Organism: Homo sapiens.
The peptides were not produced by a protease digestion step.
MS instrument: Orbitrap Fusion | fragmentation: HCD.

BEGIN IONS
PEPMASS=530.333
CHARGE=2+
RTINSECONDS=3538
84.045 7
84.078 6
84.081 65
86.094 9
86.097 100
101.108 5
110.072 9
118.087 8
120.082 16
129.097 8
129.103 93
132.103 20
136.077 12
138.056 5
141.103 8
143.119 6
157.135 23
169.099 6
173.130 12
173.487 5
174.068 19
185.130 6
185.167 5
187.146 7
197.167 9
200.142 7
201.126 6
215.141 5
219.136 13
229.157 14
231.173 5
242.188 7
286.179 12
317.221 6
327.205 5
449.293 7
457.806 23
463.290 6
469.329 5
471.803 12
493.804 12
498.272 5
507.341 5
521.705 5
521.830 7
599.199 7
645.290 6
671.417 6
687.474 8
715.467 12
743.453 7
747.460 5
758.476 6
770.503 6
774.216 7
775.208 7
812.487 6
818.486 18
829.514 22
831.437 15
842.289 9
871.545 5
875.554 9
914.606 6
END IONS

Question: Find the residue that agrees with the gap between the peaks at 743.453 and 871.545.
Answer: The peaks are 128.092 apart, matching lysine (K) with residue mass 128.095.

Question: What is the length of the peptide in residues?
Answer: A total of 10 residues.

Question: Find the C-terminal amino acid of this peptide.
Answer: Leucine or isoleucine (L/I)

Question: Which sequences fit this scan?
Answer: KIFSGPLKGI
Match probability: 0.90
Lower-ranked matches: KIPQLYKAV (confidence 0.10)

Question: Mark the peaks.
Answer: 132.10 -> y1; 317.22 -> y3; 671.42 -> y7; 818.49 -> y8; 242.19 -> b2; 743.45 -> b7; 871.55 -> b8; 327.21 -> y7-H2O++; 101.11 -> a1; 84.08 -> immonium K-NH3; 86.10 -> immonium L/I; 120.08 -> immonium F

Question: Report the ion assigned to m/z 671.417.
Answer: The signal at m/z 671.417 is annotated y7: the last 7 residues (SGPLKGI), charge 1+.

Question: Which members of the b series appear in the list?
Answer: b2, b7 and b8.

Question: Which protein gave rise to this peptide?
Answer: Zinc phosphodiesterase ELAC protein 2 (ELAC2, Q9BQ52), residues 152 to 161.